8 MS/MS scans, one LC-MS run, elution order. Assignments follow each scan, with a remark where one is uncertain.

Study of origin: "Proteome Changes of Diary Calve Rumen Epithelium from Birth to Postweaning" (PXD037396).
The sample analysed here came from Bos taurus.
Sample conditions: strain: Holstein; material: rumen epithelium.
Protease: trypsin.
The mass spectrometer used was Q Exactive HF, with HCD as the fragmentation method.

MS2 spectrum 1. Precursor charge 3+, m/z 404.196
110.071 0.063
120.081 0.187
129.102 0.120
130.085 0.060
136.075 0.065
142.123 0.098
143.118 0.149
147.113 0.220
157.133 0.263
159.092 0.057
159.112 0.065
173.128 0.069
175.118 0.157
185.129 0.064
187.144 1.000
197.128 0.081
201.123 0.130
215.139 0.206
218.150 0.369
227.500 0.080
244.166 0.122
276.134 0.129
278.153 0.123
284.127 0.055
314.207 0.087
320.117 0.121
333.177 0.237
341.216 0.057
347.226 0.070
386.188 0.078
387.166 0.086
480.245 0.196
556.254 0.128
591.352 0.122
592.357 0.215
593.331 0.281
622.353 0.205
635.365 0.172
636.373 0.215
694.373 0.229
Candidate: VSVEADINGLR plus a calcium ion in place of two protons (+37.947 Da), site not determined
Estimated probability: 0.35
Peak assignments:
175.118: y1
556.254: y10^2
159.112: a2

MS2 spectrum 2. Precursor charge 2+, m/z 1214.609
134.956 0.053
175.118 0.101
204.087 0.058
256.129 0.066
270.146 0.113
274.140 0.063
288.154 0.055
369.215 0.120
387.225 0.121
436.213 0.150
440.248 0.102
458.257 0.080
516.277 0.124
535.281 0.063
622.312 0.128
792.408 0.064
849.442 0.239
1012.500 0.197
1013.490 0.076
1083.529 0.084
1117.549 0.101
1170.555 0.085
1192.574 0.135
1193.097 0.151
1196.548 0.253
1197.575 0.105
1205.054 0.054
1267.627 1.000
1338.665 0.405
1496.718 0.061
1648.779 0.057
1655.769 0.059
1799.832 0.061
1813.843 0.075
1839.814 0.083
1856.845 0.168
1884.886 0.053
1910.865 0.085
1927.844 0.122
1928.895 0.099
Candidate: ISSVLAGGSC(cam)RAPSAYGGLSVSSSR selected as M+2
Estimated probability: 0.98
Modified residues: carbamidomethylation on C10
Monoisotopic mass: 2425.2020 Da
From protein: Keratin, type I cytoskeletal 14 (KRT14, F1MC11)
Protein positions: 65-89
Species: Bos taurus
Peak assignments:
1267.627: y13
1338.665: y14
849.442: y9
1012.500: y10
436.213: y4
622.312: y6
387.225: b4
369.215: b4-H2O
270.146: b3-H2O
1117.549: b24-H2O^2
175.118: y1
1170.555: y12
1083.529: y11
256.129: int. APS
792.408: y8
274.140: int. SSV
535.281: y5
288.154: b3

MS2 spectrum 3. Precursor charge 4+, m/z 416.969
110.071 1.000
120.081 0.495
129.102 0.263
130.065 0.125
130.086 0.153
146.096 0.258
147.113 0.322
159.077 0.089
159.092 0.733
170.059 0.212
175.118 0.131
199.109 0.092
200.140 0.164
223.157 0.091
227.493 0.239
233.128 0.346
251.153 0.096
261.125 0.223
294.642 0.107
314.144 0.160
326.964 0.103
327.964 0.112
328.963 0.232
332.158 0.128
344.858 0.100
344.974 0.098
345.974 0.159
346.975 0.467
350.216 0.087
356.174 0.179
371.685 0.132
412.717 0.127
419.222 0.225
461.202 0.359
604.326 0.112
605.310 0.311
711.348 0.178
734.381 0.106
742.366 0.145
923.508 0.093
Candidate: (+26)-FSAELHLVHWNSAK
Estimated probability: 0.85
Modified residues: an acetaldehyde adduct on the N-terminus
Monoisotopic mass: 1663.8471 Da
Peak assignments:
110.071: immonium H
159.092: immonium W
120.081: immonium F
461.202: b4
233.128: a2
147.113: y1
605.310: y5
129.102: y1-H2O
146.096: a1
419.222: y4
261.125: b2
356.174: b6^2
711.348: b6
200.140: y2-H2O
314.144: b3-H2O
130.086: y1-NH3
742.366: y6
371.685: y6^2
332.158: b3
412.717: b7^2
294.642: y5-NH3^2
923.508: b8
159.077: int. SA
350.216: int. HLV

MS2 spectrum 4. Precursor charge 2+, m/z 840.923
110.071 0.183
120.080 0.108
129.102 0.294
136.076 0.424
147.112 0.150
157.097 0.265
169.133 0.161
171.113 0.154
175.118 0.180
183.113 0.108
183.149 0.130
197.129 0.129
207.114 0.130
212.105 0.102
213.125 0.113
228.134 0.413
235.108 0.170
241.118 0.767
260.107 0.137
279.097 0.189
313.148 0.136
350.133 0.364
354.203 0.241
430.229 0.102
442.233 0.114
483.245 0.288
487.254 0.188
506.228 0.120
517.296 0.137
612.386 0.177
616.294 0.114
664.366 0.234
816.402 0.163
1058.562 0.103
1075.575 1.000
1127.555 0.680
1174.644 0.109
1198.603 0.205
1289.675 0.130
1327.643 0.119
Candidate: (+26)-VDIEAPDVSLEGPEGK
Estimated probability: 0.85
Modified residues: an acetaldehyde adduct on the N-terminus
Monoisotopic mass: 1679.8254 Da
From protein: AHNAK nucleoprotein (AHNAK, A0A3Q1NE82)
Species: Bos taurus
Peak assignments:
241.118: b2
1127.555: y11
129.102: y1-H2O
483.245: b4
354.203: b3
1198.603: y12
487.254: y5
816.402: y8
147.112: y1
1327.643: y13
616.294: y6
213.125: a2
430.229: y4

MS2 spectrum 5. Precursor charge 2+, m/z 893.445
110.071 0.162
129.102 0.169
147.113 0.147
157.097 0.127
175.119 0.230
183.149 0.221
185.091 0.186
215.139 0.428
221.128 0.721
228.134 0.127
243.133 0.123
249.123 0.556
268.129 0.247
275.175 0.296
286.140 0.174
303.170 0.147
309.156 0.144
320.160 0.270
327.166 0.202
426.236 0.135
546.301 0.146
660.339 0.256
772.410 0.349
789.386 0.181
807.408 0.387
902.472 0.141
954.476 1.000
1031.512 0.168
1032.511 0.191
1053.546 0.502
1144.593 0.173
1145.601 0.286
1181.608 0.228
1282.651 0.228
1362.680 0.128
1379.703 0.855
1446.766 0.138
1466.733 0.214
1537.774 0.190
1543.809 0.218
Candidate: TFASPTQVFFNSANVR
Estimated probability: 0.99
Modified residues: none
Monoisotopic mass: 1784.8846 Da
From protein: ATP synthase F(1) complex subunit delta, mitochondrial (ATP5F1D, P05630)
Protein positions: 41-56
Species: Bos taurus
Peak assignments:
954.476: y8
1379.703: y12
221.128: a2
249.123: b2
1053.546: y9
807.408: y7
320.160: b3
660.339: y6
268.129: int. SPT-H2O
175.119: y1
1282.651: y11
1181.608: y10
1466.733: y13
327.166: int. PTQ
1537.774: y14
185.091: int. SP
286.140: int. SPT
546.301: y5
309.156: int. PTQ-H2O
426.236: int. PTQV
1362.680: y12-NH3
157.097: int. SP-CO
228.134: int. QV

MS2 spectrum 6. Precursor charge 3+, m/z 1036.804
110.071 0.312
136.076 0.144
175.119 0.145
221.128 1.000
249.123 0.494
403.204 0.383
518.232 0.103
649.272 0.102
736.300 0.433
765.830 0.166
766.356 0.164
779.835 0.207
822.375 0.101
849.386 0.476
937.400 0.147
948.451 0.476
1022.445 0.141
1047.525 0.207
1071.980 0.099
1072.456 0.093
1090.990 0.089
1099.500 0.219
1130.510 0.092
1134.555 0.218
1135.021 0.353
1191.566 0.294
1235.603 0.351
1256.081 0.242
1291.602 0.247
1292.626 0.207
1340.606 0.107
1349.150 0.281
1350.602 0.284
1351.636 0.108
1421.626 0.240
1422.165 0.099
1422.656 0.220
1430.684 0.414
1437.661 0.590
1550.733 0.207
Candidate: no reliable match

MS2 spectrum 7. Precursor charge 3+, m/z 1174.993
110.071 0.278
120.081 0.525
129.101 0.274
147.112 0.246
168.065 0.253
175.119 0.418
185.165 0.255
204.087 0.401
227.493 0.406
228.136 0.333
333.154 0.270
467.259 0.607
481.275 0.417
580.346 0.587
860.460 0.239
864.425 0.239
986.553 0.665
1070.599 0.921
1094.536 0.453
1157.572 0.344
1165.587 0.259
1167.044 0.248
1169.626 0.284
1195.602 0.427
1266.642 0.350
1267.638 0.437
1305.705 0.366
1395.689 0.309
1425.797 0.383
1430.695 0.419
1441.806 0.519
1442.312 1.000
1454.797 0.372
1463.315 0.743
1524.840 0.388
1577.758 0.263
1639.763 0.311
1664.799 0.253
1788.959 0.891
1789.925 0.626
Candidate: IGGIGTVPVGR(cit)VETGVLKPGMVVTFAPVNVTTEVK
Estimated probability: 0.30
Peak assignments:
1788.959: y17
1463.315: y28^2
986.553: y9
580.346: b7-H2O
120.081: immonium F
481.275: b6-H2O
1454.797: y28-NH3^2
1305.705: y12
228.136: b3
129.101: y1-H2O
147.112: y1

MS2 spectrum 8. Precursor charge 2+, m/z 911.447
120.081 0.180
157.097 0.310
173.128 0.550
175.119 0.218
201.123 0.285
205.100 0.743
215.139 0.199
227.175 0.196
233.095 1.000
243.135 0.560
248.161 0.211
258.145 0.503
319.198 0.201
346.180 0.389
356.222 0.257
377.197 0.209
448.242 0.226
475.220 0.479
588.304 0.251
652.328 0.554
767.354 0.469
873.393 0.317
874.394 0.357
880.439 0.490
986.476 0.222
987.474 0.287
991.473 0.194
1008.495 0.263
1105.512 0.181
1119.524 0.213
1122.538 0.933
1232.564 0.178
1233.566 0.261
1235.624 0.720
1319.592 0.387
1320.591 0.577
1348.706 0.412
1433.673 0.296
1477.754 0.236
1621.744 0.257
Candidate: no reliable match